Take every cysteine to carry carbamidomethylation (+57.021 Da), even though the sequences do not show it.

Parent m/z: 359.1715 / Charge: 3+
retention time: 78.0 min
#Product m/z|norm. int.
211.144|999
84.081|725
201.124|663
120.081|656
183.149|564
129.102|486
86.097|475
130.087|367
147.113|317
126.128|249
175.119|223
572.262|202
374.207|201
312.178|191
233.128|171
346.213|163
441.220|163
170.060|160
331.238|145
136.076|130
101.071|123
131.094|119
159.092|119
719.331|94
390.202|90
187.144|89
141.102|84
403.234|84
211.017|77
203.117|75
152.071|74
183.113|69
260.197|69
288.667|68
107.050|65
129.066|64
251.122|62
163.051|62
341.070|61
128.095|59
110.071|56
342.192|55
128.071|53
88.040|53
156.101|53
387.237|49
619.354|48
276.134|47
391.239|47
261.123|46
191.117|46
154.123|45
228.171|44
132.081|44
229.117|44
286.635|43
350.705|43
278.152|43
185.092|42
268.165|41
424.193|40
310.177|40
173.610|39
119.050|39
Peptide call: DLGAFMEHR (prob. 99%)
Modifications: none | Explained intensity: 30% | Bonds covered: 6 of 8 | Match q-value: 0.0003
Fragment matches: 201.124 a2, 120.081 immonium F, 86.097 immonium L/I, 175.119 y1, 572.262 y4, 312.178 y2, 441.220 y3, 719.331 y5, 110.071 immonium H, 88.040 a1, 276.134 internal GAF, 229.117 b2, 286.635 y4^2+, 424.193 y7^2+

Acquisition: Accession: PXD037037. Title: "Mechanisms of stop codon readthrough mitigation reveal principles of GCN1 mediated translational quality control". Organisms in this study: Caenorhabditis elegans and Homo sapiens. Enzyme: trypsin. The measurements used Q Exactive HF as the mass spectrometer and HCD for fragmentation.